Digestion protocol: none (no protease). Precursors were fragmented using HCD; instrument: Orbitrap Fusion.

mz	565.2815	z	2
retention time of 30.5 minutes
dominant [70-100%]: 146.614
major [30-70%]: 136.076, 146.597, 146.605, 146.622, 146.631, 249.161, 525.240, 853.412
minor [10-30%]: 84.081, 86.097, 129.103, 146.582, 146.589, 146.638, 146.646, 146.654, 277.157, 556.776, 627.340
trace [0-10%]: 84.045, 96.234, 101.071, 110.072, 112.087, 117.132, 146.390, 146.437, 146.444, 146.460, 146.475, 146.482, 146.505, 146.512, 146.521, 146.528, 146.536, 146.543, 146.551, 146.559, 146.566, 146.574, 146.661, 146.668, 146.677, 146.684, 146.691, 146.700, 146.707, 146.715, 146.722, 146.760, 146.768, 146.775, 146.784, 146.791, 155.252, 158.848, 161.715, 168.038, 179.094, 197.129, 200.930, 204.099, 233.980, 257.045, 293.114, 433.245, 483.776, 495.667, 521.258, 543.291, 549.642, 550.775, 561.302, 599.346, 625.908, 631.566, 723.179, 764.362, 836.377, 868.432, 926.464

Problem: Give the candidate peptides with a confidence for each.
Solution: YIYEQTKNA
Reliability: 0.90

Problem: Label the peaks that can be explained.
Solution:
204.10	y2 +NA
433.25	y4 +TK
561.30	y5 +Q
853.41	y7 +YE
277.16	b2 +YI
926.46	b7
543.29	y5-H2O
836.38	y7-NH3
249.16	a2
556.78	precursor-NH3²⁺
84.05	immonium E-H2O
84.08	immonium K-NH3
86.10	immonium L/I
101.07	immonium Q
136.08	immonium Y

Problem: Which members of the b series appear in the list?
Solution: b2 and b7.